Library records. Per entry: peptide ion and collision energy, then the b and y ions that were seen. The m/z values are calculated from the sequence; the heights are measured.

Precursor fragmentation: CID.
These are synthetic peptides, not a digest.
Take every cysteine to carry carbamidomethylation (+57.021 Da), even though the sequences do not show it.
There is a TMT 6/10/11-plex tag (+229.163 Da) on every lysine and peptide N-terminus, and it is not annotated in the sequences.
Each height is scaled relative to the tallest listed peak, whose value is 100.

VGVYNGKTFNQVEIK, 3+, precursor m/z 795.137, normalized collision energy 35
'1899.074': 2 = y12;
'1766.000': 1 = b12;
'1666.932': 1 = b11;
'1538.873': 1 = b10;
'1277.762': 1 = b8;
'1207.688': 10 = y8;
'1176.714': 3 = b7;
'1106.641': 32 = y7;
'1028.086': 100 = y14^2;
'1004.567': 20 = b14^2;
'999.575': 8 = y13^2;
'959.572': 19 = y6;
'950.041': 43 = y12^2;
'948.025': 86 = b13^2;
'883.504': 42 = b12^2;
'868.509': 22 = y11^2;
'845.529': 10 = y5;
'833.969': 69 = b11^2;
'819.456': 13 = b6;
'811.488': 17 = y10^2;
'782.977': 14 = y9^2;
'769.940': 45 = b10^2;
'762.435': 16 = b5;
'717.471': 27 = y4;
'712.919': 15 = b9^2;
'648.392': 9 = b4;
'639.385': 13 = b8^2;
'618.402': 34 = y3;
'588.861': 17 = b7^2;
'489.360': 29 = y2;
'485.328': 17 = b3;
'386.260': 11 = b2;
'376.276': 28 = y1;
'359.239': 1 = y4^2;
'329.239': 13 = b1

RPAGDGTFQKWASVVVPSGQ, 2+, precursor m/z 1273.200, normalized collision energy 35
'1960.080': 3 = b14;
'1861.012': 1 = b13;
'1819.990': 20 = y15;
'1773.980': 5 = b12;
'1702.943': 3 = b11;
'1516.864': 4 = b10;
'1386.794': 2 = y11;
'1200.165': 21 = b19^2;
'1171.655': 7 = b18^2;
'1159.606': 5 = b9;
'1128.139': 5 = b17^2;
'1080.568': 64 = y19^2;
'1079.612': 100 = b16^2;
'1031.547': 2 = b8;
'1029.536': 96 = y10;
'980.544': 67 = b14^2;
'968.012': 2 = y16^2;
'931.010': 20 = b13^2;
'887.494': 13 = b12^2;
'851.975': 7 = b11^2;
'843.457': 2 = y9;
'758.935': 5 = b10^2;
'726.410': 55 = b5;
'611.383': 2 = b4;
'487.251': 2 = y5;
'388.183': 3 = y4;
'386.271': 3 = b1

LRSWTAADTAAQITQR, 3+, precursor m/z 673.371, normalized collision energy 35
'1373.737': 1 = b11;
'1145.591': 1 = y11;
'1130.616': 2 = b8;
'1074.554': 2 = y10;
'1015.589': 2 = b7;
'1003.517': 6 = y9;
'944.552': 2 = b6;
'922.497': 4 = b15^2;
'888.490': 35 = y8;
'873.514': 1 = b5;
'858.468': 6 = b14^2;
'838.429': 2 = y15^2;
'807.944': 9 = b13^2;
'787.442': 12 = y7;
'772.467': 1 = b4;
'751.402': 24 = b12^2;
'716.863': 8 = y13^2;
'716.405': 18 = y6;
'687.372': 9 = b11^2;
'651.854': 16 = b10^2;
'645.368': 10 = y5;
'616.335': 17 = b9^2;
'565.811': 100 = b8^2;
'517.309': 13 = y4;
'508.298': 8 = b7^2;
'499.355': 1 = b2;
'472.779': 6 = b6^2;
'437.261': 3 = b5^2;
'404.225': 6 = y3;
'386.737': 2 = b4^2;
'343.254': 1 = b1;
'303.178': 1 = y2;
'250.181': 1 = b2^2

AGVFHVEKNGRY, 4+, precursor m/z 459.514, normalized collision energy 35
'741.424': 2 = b5;
'689.875': 5 = y9^2;
'616.341': 37 = y8^2;
'604.366': 61 = b4;
'551.991': 1 = b11^3;
'547.811': 100 = y7^2;
'512.282': 2 = y11^3;
'509.247': 2 = y4;
'499.957': 3 = b10^3;
'498.277': 57 = y6^2;
'485.271': 4 = b7^2;
'480.950': 3 = b9^3;
'442.936': 5 = b8^3;
'433.756': 14 = y5^2;
'420.750': 11 = b6^2;
'411.230': 47 = y8^3;
'395.204': 1 = y3;
'371.216': 48 = b5^2;
'358.229': 13 = b2;
'301.207': 1 = b1;
'182.081': 1 = y1

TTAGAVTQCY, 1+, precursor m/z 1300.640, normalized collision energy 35
'1119.567': 100 = b9;
'970.430': 6 = y9;
'959.536': 63 = b8;
'869.382': 4 = y8;
'831.477': 45 = b7;
'798.345': 3 = y7;
'730.430': 99 = b6;
'670.286': 2 = y5;
'631.361': 75 = b5;
'571.218': 3 = y4;
'560.324': 35 = b4;
'503.303': 20 = b3;
'470.170': 1 = y3;
'432.266': 8 = b2